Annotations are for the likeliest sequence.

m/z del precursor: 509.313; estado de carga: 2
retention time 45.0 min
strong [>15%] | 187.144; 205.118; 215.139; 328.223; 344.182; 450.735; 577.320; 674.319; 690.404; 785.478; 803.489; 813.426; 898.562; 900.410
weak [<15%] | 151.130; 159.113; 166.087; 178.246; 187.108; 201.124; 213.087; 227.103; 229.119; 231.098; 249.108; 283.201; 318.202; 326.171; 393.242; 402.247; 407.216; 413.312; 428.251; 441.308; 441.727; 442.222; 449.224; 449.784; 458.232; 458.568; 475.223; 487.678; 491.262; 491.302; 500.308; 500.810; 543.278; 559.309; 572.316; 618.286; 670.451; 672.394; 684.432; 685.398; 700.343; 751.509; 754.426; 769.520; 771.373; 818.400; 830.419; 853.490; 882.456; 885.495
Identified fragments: 187.14 is a2, 201.12 is internal-TV, 215.14 is b2, 229.12 is internal-VE, 231.10 is y2-H2O, 249.11 is y2, 328.22 is b3, 393.24 is y7-H2O++, 402.25 is y7++, 413.31 is a4, 441.31 is b4, 449.22 is y4, 449.78 is b8++, 500.31 is precursor-H2O++, 559.31 is y5-H2O, 577.32 is y5, 670.45 is b6, 672.39 is y6-H2O, 690.40 is y6, 751.51 is b7-H2O, 769.52 is b7, 785.48 is y7-H2O, 803.49 is y7, 898.56 is b8
Potential peptides:
1. TLLIKTVET (0.99)
Formula: C46H84N10O15
Calculated mass: 1016.6118 Da
Matched intensity: 53%
Cleavages seen: 7 of 8
Organism: Homo sapiens
Measured neutral mass: 1016.611 Da
Looks chimeric with: KLDADMPEV [z=2] - 344.18 is y3, 428.25 is b4, 475.22 is y4, 543.28 is b5, 674.32 is b6, 771.37 is b7, 900.41 is b8

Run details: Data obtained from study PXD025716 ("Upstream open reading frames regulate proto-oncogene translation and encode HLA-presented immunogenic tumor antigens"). The sample comes from Homo sapiens. Note that the peptides were measured with no protease digestion. MS2 fragmentation method: CID.